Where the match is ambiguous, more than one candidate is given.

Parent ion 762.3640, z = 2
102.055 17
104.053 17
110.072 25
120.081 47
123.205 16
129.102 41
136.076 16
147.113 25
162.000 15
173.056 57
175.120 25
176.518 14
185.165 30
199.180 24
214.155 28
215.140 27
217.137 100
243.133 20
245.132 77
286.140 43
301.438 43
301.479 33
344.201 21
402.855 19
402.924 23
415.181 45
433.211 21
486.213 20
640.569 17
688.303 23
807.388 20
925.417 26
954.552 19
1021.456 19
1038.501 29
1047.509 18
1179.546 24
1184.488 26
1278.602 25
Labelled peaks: 173.06 b1, 415.18 b3, 286.14 b2, 129.10 y1-18, 1038.50 y8, 925.42 y7, 147.11 y1, 486.21 b4, 102.06 immonium E, 136.08 immonium Y
Proposed sequence: [Carbamyl]-EIEALTQQYEEK
Confidence: probable, 90%
Formula: C65H102N16O26
Theoretical neutral mass: 1522.7151 Da
Precursor mass error: -1.1 ppm

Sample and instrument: This sample is of Sus scrofa domesticus origin. Protein cleavage by trypsin. MS/MS on Q Exactive HF, fragmentation by HCD.